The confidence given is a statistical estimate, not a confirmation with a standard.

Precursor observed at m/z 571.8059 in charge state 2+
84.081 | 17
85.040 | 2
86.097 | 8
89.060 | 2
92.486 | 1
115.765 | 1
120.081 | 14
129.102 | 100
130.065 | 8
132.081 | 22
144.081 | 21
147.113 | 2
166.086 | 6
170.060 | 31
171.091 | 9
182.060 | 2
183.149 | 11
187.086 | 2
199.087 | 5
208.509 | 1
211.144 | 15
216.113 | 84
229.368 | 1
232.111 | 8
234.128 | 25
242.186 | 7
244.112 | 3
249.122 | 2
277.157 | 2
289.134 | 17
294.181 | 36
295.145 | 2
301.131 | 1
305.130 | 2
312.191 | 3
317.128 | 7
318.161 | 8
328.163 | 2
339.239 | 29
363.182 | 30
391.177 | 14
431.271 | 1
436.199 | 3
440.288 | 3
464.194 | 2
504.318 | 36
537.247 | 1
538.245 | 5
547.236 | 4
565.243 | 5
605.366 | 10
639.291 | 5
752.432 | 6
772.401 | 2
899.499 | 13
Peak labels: 216.11 is a1, 504.32 is y4, 294.18 is y2, 363.18 is a2, 339.24 is internal PLK, 84.08 is imm(K-NH3), 211.14 is internal PL, 391.18 is b2, 120.08 is imm(F), 899.50 is y7, 183.15 is internal PL-CO, 605.37 is y5, 86.10 is imm(L/I), 242.19 is internal LK, 166.09 is y1, 752.43 is y6, 538.25 is b3, 639.29 is b4, 312.19 is internal TPL, 440.29 is internal TPLK, 277.16 is y2-NH3, 295.15 is internal FF, 249.12 is internal FT
ID: (cam)-WFFTPLKF
Reliability: 90%
Mods: carbamidomethylation on the N-terminus | Formula: C61H79N11O11 | Calculated mass: 1141.5961 Da | Precursor neutral mass: 1141.597 Da | Residues whose order the peaks leave open: P5-L6

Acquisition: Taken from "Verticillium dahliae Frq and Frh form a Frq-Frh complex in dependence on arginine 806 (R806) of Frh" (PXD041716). Species: Verticillium dahliae JR2. Mycelia grown 2 days in simulated xylem medium in light; GFP-trap pull-down; chloroform-methanol extraction; trypsin digestion with RapiGest; StageTip cleanup; LC-MS/MS on Q Exactive HF (HCD); MaxQuant/Perseus label-free analysis. Sample conditions: strain: JR2; material: mycelium; medium: simulated xylem medium; time: 2 days; extract: GFP pull-down eluate. Digestion protease: trypsin. MS/MS acquired on Q Exactive HF. Where isotope peaks gave a fragment's charge, it was converted to its singly charged m/z.